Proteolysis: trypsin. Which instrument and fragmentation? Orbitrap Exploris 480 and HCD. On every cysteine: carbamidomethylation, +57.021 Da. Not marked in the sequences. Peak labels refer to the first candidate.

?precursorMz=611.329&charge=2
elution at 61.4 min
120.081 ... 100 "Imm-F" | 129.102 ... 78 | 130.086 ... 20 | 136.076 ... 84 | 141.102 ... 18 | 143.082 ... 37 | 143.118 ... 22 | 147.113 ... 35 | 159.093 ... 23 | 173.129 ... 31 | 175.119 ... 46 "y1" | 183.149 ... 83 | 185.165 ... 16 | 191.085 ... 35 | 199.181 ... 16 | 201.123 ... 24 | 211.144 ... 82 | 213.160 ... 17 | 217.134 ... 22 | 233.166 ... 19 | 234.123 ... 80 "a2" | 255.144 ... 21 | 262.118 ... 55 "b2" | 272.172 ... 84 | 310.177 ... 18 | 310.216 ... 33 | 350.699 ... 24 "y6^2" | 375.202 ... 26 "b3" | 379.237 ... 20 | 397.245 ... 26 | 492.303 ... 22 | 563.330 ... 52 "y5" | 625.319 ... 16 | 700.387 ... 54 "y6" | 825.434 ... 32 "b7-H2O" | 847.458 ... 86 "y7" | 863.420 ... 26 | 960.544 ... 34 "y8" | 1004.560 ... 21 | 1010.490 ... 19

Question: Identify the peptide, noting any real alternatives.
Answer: NFIFHALFGR
Confidence in the match: near certain
Other contenders: n/a